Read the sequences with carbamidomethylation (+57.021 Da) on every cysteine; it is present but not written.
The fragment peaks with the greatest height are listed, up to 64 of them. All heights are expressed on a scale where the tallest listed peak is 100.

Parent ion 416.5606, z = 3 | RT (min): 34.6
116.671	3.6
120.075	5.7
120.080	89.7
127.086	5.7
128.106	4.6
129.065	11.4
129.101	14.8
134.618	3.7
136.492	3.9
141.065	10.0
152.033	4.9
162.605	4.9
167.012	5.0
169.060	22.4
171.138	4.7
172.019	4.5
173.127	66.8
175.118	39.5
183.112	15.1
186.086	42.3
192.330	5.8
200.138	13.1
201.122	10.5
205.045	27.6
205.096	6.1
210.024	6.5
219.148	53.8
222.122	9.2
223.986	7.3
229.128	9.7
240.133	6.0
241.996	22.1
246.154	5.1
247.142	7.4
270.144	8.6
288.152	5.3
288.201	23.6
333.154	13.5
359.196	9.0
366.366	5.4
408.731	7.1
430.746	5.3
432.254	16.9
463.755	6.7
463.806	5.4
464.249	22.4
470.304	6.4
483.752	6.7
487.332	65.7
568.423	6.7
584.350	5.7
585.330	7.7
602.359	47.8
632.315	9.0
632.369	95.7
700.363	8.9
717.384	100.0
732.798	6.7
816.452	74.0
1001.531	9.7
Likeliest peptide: VFGQVDDAKLR (almost certain)
Modifications: none | Formula: C55H90N16O17 | Calculated monoisotopic mass: 1246.6670 Da | Precursor error: -5.6 ppm | Explained intensity: 58% | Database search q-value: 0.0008 | Stretches of unproven order: V1-F2, G3-Q4, A8-K9
Identified fragments:
mz,ion
120.080,immonium F
175.118,y(1)
186.086,internal GQ
200.138,y(3)-NH3 2+
205.096,internal FG
219.148,a(2)
247.142,b(2)
288.201,y(2)
333.154,internal FGQ
359.196,y(6) 2+
408.731,y(7) 2+
463.755,y(8)-H2O 2+
464.249,y(8)-NH3 2+
470.304,y(4)-NH3
487.332,y(4)
584.350,y(5)-H2O
585.330,y(5)-NH3
602.359,y(5)
700.363,y(6)-NH3
717.384,y(6)
816.452,y(7)
1001.531,y(9)

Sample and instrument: The digesting enzyme was trypsin. Acquired on Orbitrap Fusion Lumos with HCD.